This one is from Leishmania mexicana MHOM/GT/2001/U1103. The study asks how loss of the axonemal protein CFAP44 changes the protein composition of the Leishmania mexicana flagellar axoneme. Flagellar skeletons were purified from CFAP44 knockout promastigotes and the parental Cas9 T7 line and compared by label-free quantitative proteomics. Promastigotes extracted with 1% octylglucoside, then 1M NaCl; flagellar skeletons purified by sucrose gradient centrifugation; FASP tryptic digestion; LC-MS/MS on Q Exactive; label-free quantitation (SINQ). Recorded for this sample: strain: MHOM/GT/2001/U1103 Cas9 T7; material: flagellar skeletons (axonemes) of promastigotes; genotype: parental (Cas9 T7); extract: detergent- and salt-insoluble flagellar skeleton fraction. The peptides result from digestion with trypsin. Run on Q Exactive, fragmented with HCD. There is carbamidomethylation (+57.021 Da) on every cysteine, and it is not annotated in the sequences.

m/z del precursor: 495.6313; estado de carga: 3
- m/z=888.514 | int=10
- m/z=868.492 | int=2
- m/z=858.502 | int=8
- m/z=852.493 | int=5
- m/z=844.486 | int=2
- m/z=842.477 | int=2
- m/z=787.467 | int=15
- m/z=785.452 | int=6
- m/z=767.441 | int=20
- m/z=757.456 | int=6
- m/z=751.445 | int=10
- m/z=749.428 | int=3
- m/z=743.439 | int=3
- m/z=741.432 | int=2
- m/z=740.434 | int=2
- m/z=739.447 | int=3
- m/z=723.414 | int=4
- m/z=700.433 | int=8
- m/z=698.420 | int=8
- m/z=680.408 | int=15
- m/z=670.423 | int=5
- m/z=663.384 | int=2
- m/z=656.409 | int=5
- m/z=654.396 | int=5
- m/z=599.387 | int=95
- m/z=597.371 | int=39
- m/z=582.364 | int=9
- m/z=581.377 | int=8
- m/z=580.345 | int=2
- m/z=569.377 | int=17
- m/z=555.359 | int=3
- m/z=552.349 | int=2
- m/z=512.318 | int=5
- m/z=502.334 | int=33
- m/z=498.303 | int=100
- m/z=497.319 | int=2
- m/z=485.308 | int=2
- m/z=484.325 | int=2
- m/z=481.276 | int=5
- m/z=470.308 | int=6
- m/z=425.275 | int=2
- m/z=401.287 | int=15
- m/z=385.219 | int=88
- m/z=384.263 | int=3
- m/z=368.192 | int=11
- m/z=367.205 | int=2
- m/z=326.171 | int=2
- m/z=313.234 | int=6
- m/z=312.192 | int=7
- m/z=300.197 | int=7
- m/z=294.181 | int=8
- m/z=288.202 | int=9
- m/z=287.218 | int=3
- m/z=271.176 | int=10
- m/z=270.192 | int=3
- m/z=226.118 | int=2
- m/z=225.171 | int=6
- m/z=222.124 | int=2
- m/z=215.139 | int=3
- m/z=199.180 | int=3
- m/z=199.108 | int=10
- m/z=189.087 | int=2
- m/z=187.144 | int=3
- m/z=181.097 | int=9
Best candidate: RIDLVTSTPTILR
Certainty: 99%
PTMs: none
Calculated mass: 1483.8722 Da
Error: -0.1 ppm
Matched intensity: 87%
Backbone bonds with an ion: 10 of 12
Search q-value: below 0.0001
Source protein: Paraflagellar rod component (LMXM_36_5870, E9AU22)
Location: 328-340
Order not fixed by the main ion series: R1-I2, L12-R13
Ions assigned: y2 at 288.20; y3 at 401.29; y4 at 502.33; y5 at 599.39; y5(2+) at 300.20; y6 at 700.43; y7 at 787.47; y8 at 888.51; b2 at 270.19; b3 at 385.22; b4 at 498.30; b5 at 597.37; b6 at 698.42; b7 at 785.45; y2-NH3 at 271.18; y3-NH3 at 384.26; y4-H2O at 484.33; y4-NH3 at 485.31; y5-H2O at 581.38; y5-NH3 at 582.36; b3-H2O at 367.21; b3-NH3 at 368.19; b4-NH3 at 481.28; b5-NH3 at 580.35; b6-H2O at 680.41; b7-H2O at 767.44; b8-H2O at 868.49; a4 at 470.31; a5 at 569.38; a6 at 670.42; a7 at 757.46; internal-TP-H2O at 181.10; internal-TI-CO at 187.14; internal-TS at 189.09; internal-TP at 199.11; internal-TI at 215.14; internal-PTI-H2O at 294.18; internal-PTI at 312.19; internal-PTIL at 425.28